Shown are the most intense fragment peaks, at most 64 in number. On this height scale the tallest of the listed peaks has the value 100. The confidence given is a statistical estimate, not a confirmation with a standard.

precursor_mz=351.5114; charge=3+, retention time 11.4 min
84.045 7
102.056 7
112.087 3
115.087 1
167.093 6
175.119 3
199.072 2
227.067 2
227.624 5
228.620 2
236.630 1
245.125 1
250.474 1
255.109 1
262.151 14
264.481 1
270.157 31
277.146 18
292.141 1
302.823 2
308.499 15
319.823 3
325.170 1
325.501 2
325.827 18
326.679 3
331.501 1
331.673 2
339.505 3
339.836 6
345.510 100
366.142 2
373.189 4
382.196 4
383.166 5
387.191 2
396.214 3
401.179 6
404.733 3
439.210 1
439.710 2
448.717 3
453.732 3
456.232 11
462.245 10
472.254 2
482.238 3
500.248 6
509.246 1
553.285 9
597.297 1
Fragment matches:
175.119 → y1 +R
262.151 → y2 +S
456.232 → y3 +H(+57.02)
228.620 → y3 2+
553.285 → y4 +P
277.146 → y4 2+
326.679 → y5 2+ +V
404.733 → y6 2+ +R
270.157 → y6 3+
462.245 → y7 2+ +D
308.499 → y7 3+
401.179 → b3 +EDR
500.248 → b4 +V
597.297 → b5 +P
439.710 → b7 2+ +H(+57.02)S
245.125 → y2-NH3
439.210 → y3-NH3
396.214 → y6-NH3 2+
453.732 → y7-NH3 2+
227.067 → b2-H2O
383.166 → b3-H2O
482.238 → b4-H2O
387.191 → b6-H2O 2+
102.056 → a1
472.254 → a4
345.510 → precursor-H2O 3+
292.141 → int. PH(+57.02)
84.045 → Imm-E-H2O
112.087 → Imm-R-NH3
Peptide call: EDRVPH(+57.02)SR
Confidence: 90%
Mods: carbamidomethylation on H6; Chemical formula: C42H69N17O15; Precursor mass error: -3.4 ppm; Protein: Fibronectin (FN1, P02751); Protein positions: 1494-1501; Organism: Homo sapiens; Observed mass: 1051.512 Da

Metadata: Sampled organism(s): Homo sapiens. The peptides come from proteins digested with trypsin. Which fragmentation method? HCD.